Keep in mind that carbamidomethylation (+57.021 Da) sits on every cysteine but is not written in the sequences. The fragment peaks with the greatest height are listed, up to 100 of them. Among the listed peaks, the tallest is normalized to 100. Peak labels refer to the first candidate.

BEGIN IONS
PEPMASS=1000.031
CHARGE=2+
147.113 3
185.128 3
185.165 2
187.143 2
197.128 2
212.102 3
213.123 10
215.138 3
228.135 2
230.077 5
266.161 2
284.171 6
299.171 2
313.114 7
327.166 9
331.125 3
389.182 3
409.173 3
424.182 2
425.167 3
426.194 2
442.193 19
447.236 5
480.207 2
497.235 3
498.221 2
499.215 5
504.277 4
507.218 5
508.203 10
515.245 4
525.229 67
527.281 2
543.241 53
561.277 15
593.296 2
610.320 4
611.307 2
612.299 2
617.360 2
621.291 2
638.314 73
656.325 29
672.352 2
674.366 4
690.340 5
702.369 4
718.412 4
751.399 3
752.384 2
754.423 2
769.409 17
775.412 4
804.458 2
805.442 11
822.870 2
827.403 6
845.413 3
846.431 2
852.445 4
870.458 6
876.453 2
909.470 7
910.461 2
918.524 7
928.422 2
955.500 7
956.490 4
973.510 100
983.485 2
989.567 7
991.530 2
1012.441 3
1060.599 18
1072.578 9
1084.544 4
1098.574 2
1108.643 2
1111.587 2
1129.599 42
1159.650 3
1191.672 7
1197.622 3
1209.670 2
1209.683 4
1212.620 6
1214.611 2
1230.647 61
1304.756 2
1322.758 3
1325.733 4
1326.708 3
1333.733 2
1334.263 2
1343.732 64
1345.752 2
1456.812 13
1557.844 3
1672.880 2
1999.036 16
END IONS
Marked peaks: 147.113 -> y1 +K, 284.171 -> y2 +H, 447.236 -> y3 +Y, 561.277 -> y4 +N, 674.366 -> y5 +I, 775.412 -> y6 +T, 876.453 -> y7 +T, 973.510 -> y8 +P, 1072.578 -> y9 +V, 1129.599 -> y10 +G, 1230.647 -> y11 +T, 1343.732 -> y12 +I, 1456.812 -> y13 +I, 1672.880 -> y15 +DT, 213.123 -> b2 +[Formyl]-AL, 327.166 -> b3 +N, 442.193 -> b4 +D, 543.241 -> b5 +T, 656.325 -> b6 +I, 769.409 -> b7 +I, 870.458 -> b8 +T, 266.161 -> y2-H2O, 955.500 -> y8-H2O, 956.490 -> y8-NH3, 1111.587 -> y10-H2O, 1326.708 -> y12-NH3, 424.182 -> b4-H2O, 425.167 -> b4-NH3, 525.229 -> b5-H2O, 638.314 -> b6-H2O, 751.399 -> b7-H2O, 752.384 -> b7-NH3, 852.445 -> b8-H2O, 909.470 -> b9-H2O, 185.128 -> a2, 299.171 -> a3, 515.245 -> a5, 1999.036 -> p, 187.143 -> int. TI-CO, 197.128 -> int. VP, 215.138 -> int. TI, 228.135 -> int. LN, 230.077 -> int. ND, 313.114 -> int. NDT-H2O, 331.125 -> int. NDT, 527.281 -> int. PTTIN, 690.340 -> int. PTTINY
ID: [Formyl]-ALNDTIITGVPTTINYHK, probability 0.90
PTMs: formylation on the N-terminus; Molecular formula: C89H143N23O29; Monoisotopic mass: 1998.0422 Da; Intensity explained: 79%; Backbone bonds with an ion: 16 of 17; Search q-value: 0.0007; Precursor neutral mass: 1998.047 Da; Residues the ladder does not order: A1-L2

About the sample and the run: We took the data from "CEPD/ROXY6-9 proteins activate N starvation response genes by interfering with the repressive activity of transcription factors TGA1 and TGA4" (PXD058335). The sample material stems from Arabidopsis thaliana. The sample: strain: Col-0; material: root; treatment: biotin 150 µM, 1 h; extract: streptavidin pull-down of biotinylated proteins. The proteins had been digested by trypsin. MS used: Q Exactive HF. Fragments with a clear isotope pattern were recalculated as singly charged ions.